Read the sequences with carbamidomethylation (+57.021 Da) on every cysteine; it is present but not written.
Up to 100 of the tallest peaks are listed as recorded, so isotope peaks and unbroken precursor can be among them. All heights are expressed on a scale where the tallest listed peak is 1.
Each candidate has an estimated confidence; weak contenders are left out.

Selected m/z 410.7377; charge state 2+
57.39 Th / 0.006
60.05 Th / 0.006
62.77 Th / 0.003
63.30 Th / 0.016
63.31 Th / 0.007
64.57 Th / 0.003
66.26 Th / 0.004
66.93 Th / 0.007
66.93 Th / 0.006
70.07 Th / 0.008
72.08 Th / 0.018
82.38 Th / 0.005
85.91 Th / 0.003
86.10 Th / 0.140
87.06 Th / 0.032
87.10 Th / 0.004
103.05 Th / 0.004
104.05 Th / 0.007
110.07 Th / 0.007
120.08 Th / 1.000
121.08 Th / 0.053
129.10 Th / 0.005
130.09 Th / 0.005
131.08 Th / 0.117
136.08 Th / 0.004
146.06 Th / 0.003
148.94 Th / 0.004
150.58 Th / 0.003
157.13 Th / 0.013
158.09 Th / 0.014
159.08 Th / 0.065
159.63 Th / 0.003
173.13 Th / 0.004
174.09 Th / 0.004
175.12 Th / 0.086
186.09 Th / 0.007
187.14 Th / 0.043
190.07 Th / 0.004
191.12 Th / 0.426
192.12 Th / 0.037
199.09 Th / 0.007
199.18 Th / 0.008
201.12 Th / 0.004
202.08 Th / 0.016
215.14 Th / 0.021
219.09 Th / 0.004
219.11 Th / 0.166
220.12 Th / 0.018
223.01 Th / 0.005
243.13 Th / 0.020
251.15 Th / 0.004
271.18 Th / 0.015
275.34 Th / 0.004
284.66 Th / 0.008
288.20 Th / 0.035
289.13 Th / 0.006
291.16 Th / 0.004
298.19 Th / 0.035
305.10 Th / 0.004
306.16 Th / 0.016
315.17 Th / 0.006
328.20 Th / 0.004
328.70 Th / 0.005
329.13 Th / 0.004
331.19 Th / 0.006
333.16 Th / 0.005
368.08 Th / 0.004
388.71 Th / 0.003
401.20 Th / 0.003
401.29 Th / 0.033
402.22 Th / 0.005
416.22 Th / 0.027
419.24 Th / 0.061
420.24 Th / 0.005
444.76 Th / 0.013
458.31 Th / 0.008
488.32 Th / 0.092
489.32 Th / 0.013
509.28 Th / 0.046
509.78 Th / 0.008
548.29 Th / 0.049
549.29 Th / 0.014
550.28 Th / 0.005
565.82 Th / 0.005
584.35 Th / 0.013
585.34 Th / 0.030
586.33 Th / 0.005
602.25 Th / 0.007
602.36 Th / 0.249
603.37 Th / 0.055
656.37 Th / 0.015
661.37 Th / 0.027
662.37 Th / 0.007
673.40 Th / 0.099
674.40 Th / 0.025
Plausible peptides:
#1 FANSLLR - 0.99
Molecular formula: C37H61N11O10
Mass error: +0.7 ppm
Bonds covered: 6 of 6
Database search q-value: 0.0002
Protein match: Malate dehydrogenase, mitochondrial (PSYICH_LOCUS1346, A0A9P0CJV0)
Residues whose order the peaks leave open: none
Peak assignments:
175.12  y1
288.20  y2
401.29  y3
488.32  y4
602.36  y5
673.40  y6
219.11  b2
333.16  b3
158.09  y1-NH3
271.18  y2-NH3
584.35  y5-H2O
585.34  y5-NH3
656.37  y6-NH3
328.20  y6-H2O++
191.12  a2
402.22  p-NH3++
173.13  int. SL-CO
174.09  int. NS-CO
186.09  int. AN
201.12  int. SL
202.08  int. NS
315.17  int. NSL
60.05  imm. S
86.10  imm. L/I
87.06  imm. N
120.08  imm. F
87.10  imm. L/I iso1
121.08  imm. F iso1
192.12  a2 iso1
220.12  b2 iso1
489.32  y4 iso1
603.37  y5 iso1
674.40  y6 iso1

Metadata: The sample under study is from Psylliodes chrysocephalus. Sample details: material: whole body, adult females (pool of 4). Protease: trypsin. Which instrument and fragmentation? Q Exactive and HCD.